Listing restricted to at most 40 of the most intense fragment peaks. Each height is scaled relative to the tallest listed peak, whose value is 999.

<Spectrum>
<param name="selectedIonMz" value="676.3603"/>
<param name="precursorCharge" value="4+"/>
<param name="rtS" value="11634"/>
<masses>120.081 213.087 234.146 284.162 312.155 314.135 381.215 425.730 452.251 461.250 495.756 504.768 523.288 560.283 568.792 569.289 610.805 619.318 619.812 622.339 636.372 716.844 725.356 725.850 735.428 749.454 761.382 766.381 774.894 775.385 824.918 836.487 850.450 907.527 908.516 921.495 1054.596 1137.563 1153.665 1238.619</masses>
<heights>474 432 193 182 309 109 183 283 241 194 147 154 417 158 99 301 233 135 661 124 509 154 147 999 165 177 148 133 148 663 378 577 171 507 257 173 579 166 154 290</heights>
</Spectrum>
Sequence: RGIHSAIDASQ[Deamidated]TPDVVFASILAAFSK, very high
Formula: C121H192N32O38 | Calculated monoisotopic mass: 2701.4075 Da | Share of listed intensity explained: 90% | Neutral mass: 2701.412 Da | Order taken from the database: R1-A6, P13-D14, S25-K26
Ion assignments: 120.08: imm(F) | 213.09: int PD | 234.15: y2 | 312.16: int PDV | 314.14: int TPD | 381.22: y3 | 425.73: b8^2+ | 452.25: y4 | 461.25: b9^2+ | 495.76: b10-H2O^2+ | 504.77: b10^2+ | 523.29: y5 | 560.28: b11-H2O^2+ | 569.29: b11^2+ | 610.81: b12-H2O^2+ | 619.81: b12^2+ | 622.34: b6 | 636.37: y6 | 716.84: b14-H2O^2+ | 725.85: b14^2+ | 735.43: b7 | 749.45: y7 | 766.38: b15-H2O^2+ | 775.39: b15^2+ | 824.92: b16^2+ | 836.49: y8 | 850.45: b8 | 907.53: y9 | 921.50: b9 | 1054.60: y10 | 1137.56: b11 | 1153.67: y11 | 1238.62: b12

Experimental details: organism=Homo sapiens. Sample details: run type: fraction series; strain: HEK293; material: cells; dose: 250 µg peptide; fraction: 04. The peptides result from digestion with trypsin. Fragmentation was done with HCD.